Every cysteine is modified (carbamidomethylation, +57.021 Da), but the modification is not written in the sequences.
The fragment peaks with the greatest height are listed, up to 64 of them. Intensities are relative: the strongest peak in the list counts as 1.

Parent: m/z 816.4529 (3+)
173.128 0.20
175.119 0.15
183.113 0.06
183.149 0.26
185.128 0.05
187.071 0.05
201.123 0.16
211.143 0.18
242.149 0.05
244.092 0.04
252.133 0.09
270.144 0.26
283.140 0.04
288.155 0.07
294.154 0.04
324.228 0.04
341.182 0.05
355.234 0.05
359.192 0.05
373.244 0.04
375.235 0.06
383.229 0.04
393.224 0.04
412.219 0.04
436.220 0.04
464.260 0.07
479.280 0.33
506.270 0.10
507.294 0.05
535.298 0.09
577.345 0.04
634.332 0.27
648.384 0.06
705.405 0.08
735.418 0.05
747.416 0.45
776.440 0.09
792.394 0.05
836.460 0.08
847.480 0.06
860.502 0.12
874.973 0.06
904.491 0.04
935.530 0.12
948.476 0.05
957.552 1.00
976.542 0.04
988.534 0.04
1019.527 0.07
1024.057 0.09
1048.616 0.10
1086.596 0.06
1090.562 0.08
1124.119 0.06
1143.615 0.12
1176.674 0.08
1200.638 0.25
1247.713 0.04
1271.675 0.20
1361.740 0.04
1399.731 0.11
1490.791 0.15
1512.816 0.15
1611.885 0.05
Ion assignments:
175.119 → y1
375.235 → y3
506.270 → y4
634.332 → y5
747.416 → y6
860.502 → y7
957.552 → y8
479.280 → y8 2+
1086.596 → y9
1143.615 → y10
1200.638 → y11
1271.675 → y12
1399.731 → y13
1512.816 → y14
1611.885 → y15
874.973 → y16 2+
988.534 → y19 2+
1024.057 → y20 2+
1124.119 → y22 2+
201.123 → b2
288.155 → b3
836.460 → b9
935.530 → b10
1048.616 → b11
1176.674 → b12
1247.713 → b13
1361.740 → b15
1490.791 → b16
183.113 → b2-H2O
270.144 → b3-H2O
383.229 → b4-H2O
173.128 → a2
183.149 → internal-PI-CO
185.128 → internal-IA
187.071 → internal-GE
211.143 → internal-PI
242.149 → internal-LQ
244.092 → internal-GGE
294.154 → internal-GVH
324.228 → internal-PII
355.234 → internal-IIQ
359.192 → internal-SSIA
393.224 → internal-GVHV
Top candidate: LSSIAAGVHVLQAGGEPIIQMTVR 99%
Mods: none
Formula: C107H183N31O32S
Error: +0.1 ppm
Backbone bonds with an ion: 19 of 23
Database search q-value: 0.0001
Neutral mass: 2446.337 Da

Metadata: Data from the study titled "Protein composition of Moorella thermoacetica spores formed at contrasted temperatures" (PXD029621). Sample organism: Moorella thermoacetica ATCC 39073. Sample conditions: strain: ATCC 39073; material: spores; treatment: sporulation at 55 °C; medium: meat liver agar; extract: total spore protein extract. The protease here was trypsin. Note that the data were acquired on Exactive Plus with HCD fragmentation.